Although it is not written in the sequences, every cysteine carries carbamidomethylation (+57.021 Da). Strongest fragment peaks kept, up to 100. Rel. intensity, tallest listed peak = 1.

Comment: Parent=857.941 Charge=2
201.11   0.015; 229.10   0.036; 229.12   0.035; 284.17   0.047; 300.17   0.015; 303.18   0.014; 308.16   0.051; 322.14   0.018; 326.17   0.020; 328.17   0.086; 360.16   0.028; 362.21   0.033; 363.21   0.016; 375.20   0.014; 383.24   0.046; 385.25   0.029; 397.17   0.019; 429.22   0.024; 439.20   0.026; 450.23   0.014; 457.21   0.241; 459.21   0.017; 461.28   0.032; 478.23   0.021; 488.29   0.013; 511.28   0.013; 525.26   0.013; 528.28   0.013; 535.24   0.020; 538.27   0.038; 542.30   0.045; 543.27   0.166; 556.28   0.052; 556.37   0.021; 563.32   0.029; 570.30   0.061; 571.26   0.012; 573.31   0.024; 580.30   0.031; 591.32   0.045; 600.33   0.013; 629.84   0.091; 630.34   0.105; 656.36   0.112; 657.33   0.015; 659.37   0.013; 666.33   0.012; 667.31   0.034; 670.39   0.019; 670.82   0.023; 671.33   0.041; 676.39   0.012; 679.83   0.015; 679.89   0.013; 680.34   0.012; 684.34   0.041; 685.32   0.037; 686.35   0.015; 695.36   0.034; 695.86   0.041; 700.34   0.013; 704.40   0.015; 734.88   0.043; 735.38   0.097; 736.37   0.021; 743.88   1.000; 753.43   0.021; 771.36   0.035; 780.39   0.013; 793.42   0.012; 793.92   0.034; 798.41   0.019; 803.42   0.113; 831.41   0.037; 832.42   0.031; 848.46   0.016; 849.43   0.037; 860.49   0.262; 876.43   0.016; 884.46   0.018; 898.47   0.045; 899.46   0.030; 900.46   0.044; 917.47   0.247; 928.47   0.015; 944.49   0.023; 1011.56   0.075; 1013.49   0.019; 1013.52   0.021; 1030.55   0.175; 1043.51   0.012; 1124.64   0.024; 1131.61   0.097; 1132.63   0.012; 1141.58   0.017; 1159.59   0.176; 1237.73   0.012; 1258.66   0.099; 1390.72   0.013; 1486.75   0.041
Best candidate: EVPMVEINFLCVHK (prob. 99%)
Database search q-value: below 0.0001 | Neutral mass: 1713.867 Da | Residues whose order the peaks leave open: H13-K14
Annotation:
201.11 internal PM-CO
229.10 internal PM
229.12 b(2)
284.17 y(2)
308.16 b(3)-H2O
326.17 b(3)
328.17 internal VPM
360.16 internal MVE
383.24 y(3)
397.17 internal CVH
429.22 a(4)
439.20 b(4)-H2O
457.21 b(4)
488.29 internal INFL
525.26 y(4)-H2O
528.28 a(5)
535.24 internal NFLC
538.27 b(5)-H2O
543.27 y(4)
556.28 b(5)
570.30 internal PMVEI
580.30 y(9) 2+
629.84 y(10) 2+
630.34 y(10) 2+ iso1
656.36 y(5)
657.33 a(6)
667.31 b(6)-H2O
684.34 internal PMVEIN
685.32 b(6)
686.35 y(11)-H2O 2+
695.36 y(11) 2+
695.86 y(11) 2+ iso1
734.88 y(12)-H2O 2+
735.38 y(12)-NH3 2+
743.88 y(12) 2+
780.39 b(7)-H2O
793.42 y(13) 2+
798.41 b(7)
803.42 y(6)
849.43 precursor-NH3 2+
900.46 y(7)-NH3
917.47 y(7)
1013.52 y(8)-NH3
1030.55 y(8)
1141.58 y(9)-H2O
1159.59 y(9)
1258.66 y(10)
1486.75 y(12)
Apparently also in the isolation window: GVTGYLIINNDGIPIR (2+, m/z 857.98): y(3) 385.25, b(5) 478.23, b(6) 591.32, y(6) 670.39, b(7) 704.40, y(8) 898.47, y(9) 1011.56, y(10) 1124.64, y(11) 1237.73

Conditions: This one is from Adineta vaga. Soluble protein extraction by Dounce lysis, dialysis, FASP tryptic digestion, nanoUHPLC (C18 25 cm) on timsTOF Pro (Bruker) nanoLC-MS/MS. Recorded for this sample: material: whole animal soluble protein extract. Digestion protease: trypsin. The spectra were recorded on timsTOF Pro.